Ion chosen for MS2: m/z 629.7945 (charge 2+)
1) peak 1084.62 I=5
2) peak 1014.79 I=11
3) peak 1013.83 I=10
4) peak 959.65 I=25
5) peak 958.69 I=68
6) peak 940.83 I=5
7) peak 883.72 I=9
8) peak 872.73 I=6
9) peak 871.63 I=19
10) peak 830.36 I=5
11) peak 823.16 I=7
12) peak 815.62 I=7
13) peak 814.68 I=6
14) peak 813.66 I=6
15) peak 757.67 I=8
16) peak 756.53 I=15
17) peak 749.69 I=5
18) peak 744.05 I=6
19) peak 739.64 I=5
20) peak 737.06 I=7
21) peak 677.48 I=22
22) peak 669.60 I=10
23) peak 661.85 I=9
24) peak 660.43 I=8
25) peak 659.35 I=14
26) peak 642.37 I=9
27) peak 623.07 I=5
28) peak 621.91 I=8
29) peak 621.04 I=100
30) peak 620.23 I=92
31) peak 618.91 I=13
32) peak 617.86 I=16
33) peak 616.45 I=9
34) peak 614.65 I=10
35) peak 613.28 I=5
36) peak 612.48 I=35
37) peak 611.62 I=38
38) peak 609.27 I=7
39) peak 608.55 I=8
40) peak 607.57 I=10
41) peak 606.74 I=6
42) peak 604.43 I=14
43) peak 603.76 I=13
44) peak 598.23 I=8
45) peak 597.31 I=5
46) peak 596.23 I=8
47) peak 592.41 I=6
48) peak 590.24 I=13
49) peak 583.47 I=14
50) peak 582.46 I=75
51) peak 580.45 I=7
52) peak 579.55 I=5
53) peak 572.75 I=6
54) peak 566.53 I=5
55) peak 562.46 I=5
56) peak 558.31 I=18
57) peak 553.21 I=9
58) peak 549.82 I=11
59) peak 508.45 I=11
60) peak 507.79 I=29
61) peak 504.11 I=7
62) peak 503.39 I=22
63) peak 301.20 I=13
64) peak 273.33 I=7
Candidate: NWSDSSPPNVR (very high)
Mods: none; Formula: C53H79N17O19; Mass error: +0.5 ppm; Share of listed intensity explained: 44%; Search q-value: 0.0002; Order not shown by the fragments: N1-W2, S3-D4, P7-V10
Peak assignments: 273.33 [a2], 301.20 [b2], 503.39 [b4], 562.46 [a5], 582.46 [y5], 583.47 [y5 iso1], 590.24 [b5], 621.04 [precursor-H2O++], 659.35 [b6-H2O], 669.60 [y6], 677.48 [b6], 739.64 [y7-NH3], 756.53 [y7 or b7-H2O], 871.63 [y8 or b8], 958.69 [y9], 959.65 [y9 iso1], 1084.62 [b10]

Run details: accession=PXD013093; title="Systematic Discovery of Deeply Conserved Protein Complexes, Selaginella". Species sampled: Selaginella moellendorffii. Conditions of this sample: run type: fraction series; material: green tissue; extract: native protein extract, size exclusion chromatography; fraction: SEC fraction 12. Digestion: trypsin. Which instrument? Orbitrap Fusion Lumos. Fragments were measured at unit resolution, so match them within 0.5 m/z.